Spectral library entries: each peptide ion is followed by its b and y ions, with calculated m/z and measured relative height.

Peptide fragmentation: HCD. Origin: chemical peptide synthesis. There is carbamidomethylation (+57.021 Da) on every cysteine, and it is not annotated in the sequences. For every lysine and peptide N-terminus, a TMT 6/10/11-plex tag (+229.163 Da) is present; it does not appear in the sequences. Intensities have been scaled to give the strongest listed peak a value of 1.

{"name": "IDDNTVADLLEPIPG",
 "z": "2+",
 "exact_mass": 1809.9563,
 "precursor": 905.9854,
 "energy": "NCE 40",
 "x": [173.092,343.254,458.281,573.308,687.351,788.399,887.467,958.504,1073.531,1186.615,1299.699,1428.742],
 "I": [1.00,0.15,0.15,0.24,0.14,0.43,0.15,0.11,0.74,0.15,0.05,0.03],
 "label": ["y2","b1","b2","b3","b4","b5","b6","b7","b8","b9","b10","b11"]}

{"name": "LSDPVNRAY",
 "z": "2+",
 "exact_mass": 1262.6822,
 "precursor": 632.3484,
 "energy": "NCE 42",
 "x": [182.081,253.118,343.254,409.219,430.286,506.293,523.262,545.313,622.331,642.366,719.383,741.434,855.477,921.442],
 "I": [0.05,0.02,0.15,0.04,0.12,0.02,0.04,1.00,0.01,0.13,0.96,0.07,0.04,0.02],
 "label": ["y1","y2","b1","y3","b2","b7++","y4","b3","y5","b4","y6","b5","b6","y8"]}

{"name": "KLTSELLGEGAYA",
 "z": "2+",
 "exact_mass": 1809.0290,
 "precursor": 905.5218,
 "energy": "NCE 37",
 "x": [253.118,565.863,587.428,622.405,650.916,700.512,715.437,743.948,779.466,801.560,888.592,1017.634,1130.719,1243.803,1300.824,1429.867,1486.888],
 "I": [0.23,1.00,0.15,0.47,0.39,0.06,0.27,0.37,0.05,0.05,0.04,0.23,0.14,0.05,0.04,0.03,0.03],
 "label": ["y2","b6++","b1","b7++","b8++","b2","b9++","b10++","b11++","b3","b4","b5","b6","b7","b8","b9","b10"]}

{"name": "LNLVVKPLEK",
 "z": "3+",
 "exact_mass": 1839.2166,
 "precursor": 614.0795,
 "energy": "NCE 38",
 "x": [343.254,376.276,457.297,505.318,536.860,563.392,570.381,586.394,618.402,635.929,668.460,669.450,692.471,715.455,732.981,749.492,768.518,1072.713,1171.781],
 "I": [0.28,0.43,0.33,0.18,0.22,0.53,0.30,0.28,0.09,0.19,0.10,0.43,0.11,1.00,0.13,0.17,0.34,0.07,0.07],
 "label": ["b1","y1","b2","y2","y5++","b6++","b3","y6++","y3","y7++","b8++","b4","y8++","y4","b9++","y9++","b5","y5","y6"]}

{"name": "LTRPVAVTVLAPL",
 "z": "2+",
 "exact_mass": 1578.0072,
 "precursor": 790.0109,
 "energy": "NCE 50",
 "x": [132.102,229.155,300.192,343.254,434.284,444.302,483.819,512.344,534.342,583.877,600.403,697.456,783.497,796.524,867.561,882.566,966.630,1067.677,1166.746,1279.830],
 "I": [0.02,1.00,0.02,0.33,0.18,0.17,0.11,0.15,0.10,0.02,0.10,0.02,0.01,0.03,0.08,0.03,0.04,0.04,0.02,0.01],
 "label": ["y1","y2","y3","b1","b6++","b2","b7++","y5","b8++","b9++","b3","b4","y8","b5","b6","y9","b7","b8","b9","b10"]}

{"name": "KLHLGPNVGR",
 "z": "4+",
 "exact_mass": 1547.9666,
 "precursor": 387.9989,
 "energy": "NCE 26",
 "x": [175.119,232.140,271.656,279.862,294.218,300.167,317.557,331.209,336.564,350.760,356.709,368.915,406.929,419.289,445.252,475.831,504.342,542.305,599.326,609.890,700.512,712.410],
 "I": [0.02,0.08,0.24,0.08,0.02,0.07,0.03,0.09,0.16,0.18,0.02,0.01,0.05,1.00,0.18,0.14,0.39,0.22,0.20,0.04,0.01,0.02],
 "label": ["y1","y2","y5++","b3+++","b1++","y6++","b4+++","y3","b5+++","b2++","y7++","b6+++","b7+++","b3++","y4","b4++","b5++","y5","y6","b7++","b2","y7"]}

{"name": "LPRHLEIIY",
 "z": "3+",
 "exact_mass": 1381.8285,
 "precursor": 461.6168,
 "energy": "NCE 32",
 "x": [182.081,295.165,343.254,367.237,423.779,488.301,544.843,601.385,975.594,1088.678],
 "I": [0.16,0.02,0.02,0.02,0.04,1.00,0.56,0.13,0.06,0.03],
 "label": ["y1","y2","b1","b4++","b5++","b6++","b7++","b8++","b6","b7"]}

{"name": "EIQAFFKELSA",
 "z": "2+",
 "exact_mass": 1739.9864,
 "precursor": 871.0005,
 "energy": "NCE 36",
 "x": [359.213,472.297,600.355,661.897,671.393,726.419,782.961,818.461,923.540,965.529,1070.608,1141.646,1269.704],
 "I": [1.00,0.48,0.51,0.25,0.51,0.66,0.40,0.33,0.18,0.30,0.24,0.20,0.13],
 "label": ["b1","b2","b3","b7++","b4","b8++","b9++","b5","y6","b6","y7","y8","y9"]}

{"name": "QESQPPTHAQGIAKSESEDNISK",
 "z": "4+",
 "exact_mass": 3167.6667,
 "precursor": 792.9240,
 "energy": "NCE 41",
 "x": [358.229,376.276,463.308,487.271,567.791,574.303,576.392,603.309,644.695,667.339,690.435,695.849,702.362,724.727,787.910,790.760,797.938,799.415,805.462,823.111,827.087,833.457,865.101,889.999,918.509,934.504,982.539,997.515,1018.057,1021.536,1086.587,1137.110,1150.579,1185.637,1237.611],
 "I": [0.14,0.16,0.30,0.22,0.18,0.27,0.07,0.06,0.01,0.05,0.18,0.05,1.00,0.02,0.01,0.01,0.03,0.05,0.06,0.07,0.02,0.09,0.02,0.04,0.13,0.03,0.11,0.16,0.15,0.05,0.03,0.02,0.03,0.02,0.05],
 "label": ["b1","y1","y2","b2","b8++","b3","y3","b9++","b14+++","b10++","y4","b11++","b4","y16+++","b13++","y18+++","y10++","b5","y5","y19+++","b19+++","y11++","b20+++","y12++","y13++","y6","y14++","b7","y15++","y7","y16++","y17++","y8","y18++","y9"]}

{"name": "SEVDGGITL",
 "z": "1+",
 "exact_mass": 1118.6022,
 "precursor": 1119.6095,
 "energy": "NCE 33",
 "x": [233.150,317.202,446.245,545.313,660.340,717.362,774.383,887.467,988.515],
 "I": [0.02,0.12,0.48,0.28,1.00,0.19,0.67,0.47,0.19],
 "label": ["y2","b1","b2","b3","b4","b5","b6","b7","b8"]}